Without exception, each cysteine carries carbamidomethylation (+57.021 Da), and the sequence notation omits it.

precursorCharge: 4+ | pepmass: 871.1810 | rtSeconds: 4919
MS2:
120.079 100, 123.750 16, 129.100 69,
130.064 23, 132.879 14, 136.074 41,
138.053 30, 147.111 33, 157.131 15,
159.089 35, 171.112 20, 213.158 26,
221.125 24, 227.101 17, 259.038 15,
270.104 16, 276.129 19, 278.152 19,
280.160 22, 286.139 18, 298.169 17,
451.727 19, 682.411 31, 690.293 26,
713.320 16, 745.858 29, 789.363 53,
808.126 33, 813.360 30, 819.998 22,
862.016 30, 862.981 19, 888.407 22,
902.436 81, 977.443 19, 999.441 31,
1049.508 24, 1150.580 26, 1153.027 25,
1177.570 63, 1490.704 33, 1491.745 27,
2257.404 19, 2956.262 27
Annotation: 147.111 -> y1, 278.152 -> y2, 1490.704 -> y13, 745.858 -> y13++, 1153.027 -> y21++, 690.293 -> b5, 789.363 -> b6, 902.436 -> b7, 451.727 -> b7++, 1049.508 -> b8, 1177.570 -> b9, 129.100 -> y1-H2O, 120.079 -> F immonium, 136.074 -> Y immonium
Rank 1: FRCPEVLFQPSLIGM(+15.99)EAPGIHETTYNSIMK
Est. probability: 0.90
Mods: oxidation on M15
Formula: C155H241N39O46S3
Calculated monoisotopic mass: 3480.6880 Da
Bond coverage: 8 of 29
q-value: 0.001
Source protein: Actin-7 (ACT7, P53492)
Protein positions: 257-286
Measured neutral mass: 3480.695 Da
Order taken from the database: F1-E5, P10-A17, P18-I28

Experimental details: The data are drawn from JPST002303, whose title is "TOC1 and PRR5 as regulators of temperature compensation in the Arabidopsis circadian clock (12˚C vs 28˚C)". Derived from Arabidopsis thaliana. Digestion enzyme: trypsin. Mass spectrometer: Orbitrap Exploris 480. Fragmentation method: HCD.